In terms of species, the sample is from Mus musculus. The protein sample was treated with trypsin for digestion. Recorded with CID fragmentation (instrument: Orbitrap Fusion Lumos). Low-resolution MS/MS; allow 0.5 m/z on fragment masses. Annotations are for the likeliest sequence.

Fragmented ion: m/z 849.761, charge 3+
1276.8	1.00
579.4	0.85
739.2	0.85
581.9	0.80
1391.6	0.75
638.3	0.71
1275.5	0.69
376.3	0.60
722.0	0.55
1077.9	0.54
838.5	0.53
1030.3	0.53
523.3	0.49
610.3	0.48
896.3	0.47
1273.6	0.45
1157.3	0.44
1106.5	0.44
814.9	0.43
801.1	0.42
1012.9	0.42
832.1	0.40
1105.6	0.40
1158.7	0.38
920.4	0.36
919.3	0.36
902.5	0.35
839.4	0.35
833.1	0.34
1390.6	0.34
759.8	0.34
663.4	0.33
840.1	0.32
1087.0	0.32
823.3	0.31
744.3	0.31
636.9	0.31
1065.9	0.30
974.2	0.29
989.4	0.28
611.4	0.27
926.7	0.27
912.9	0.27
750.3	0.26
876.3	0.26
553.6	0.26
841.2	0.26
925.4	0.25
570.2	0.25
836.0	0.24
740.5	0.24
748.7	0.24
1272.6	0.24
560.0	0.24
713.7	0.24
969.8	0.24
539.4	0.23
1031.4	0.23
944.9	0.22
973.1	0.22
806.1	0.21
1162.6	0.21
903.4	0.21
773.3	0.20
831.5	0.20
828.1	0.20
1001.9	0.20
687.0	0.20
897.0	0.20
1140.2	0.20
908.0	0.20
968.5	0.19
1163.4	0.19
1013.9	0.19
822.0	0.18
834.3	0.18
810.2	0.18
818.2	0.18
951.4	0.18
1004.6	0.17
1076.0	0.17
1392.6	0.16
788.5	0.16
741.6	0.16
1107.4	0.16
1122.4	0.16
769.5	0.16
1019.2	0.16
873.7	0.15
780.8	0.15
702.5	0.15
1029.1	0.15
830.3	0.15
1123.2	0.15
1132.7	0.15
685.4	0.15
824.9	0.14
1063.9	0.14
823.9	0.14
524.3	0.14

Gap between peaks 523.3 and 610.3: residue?
The two peaks differ by 87.0; this matches serine (S), residue mass 87.0.

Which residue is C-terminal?
Residue: lysine (K).

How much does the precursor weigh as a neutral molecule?
The expression (m/z − 1.00728) × 3 evaluates to 2546.261 Da.

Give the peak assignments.
y1 at 376.3, y2 at 523.3, y2 iso1 at 524.3, y8^2 at 579.4, y3 at 610.3, y9^2 at 636.9, b8^2 at 638.3, b9-H2O^2 at 687.0, y11^2 at 722.0, y4 at 739.2, b10^2 at 744.3, y12^2 at 814.9, b12^2 at 823.3, y5 at 902.5, y5 iso1 at 903.4, b5 at 919.3, y14^2 at 951.4, y6 at 989.4, b15^2 at 1012.9, b16^2 at 1087.0, b6 at 1105.6, b7 at 1162.6, b7 iso1 at 1163.4, y9 at 1272.6, b8 at 1275.5, b9 at 1390.6

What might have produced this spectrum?
(+229.16)-WTEC(+57.02)LWGIDPASYESFK(+229.16)
Match confidence: 0.99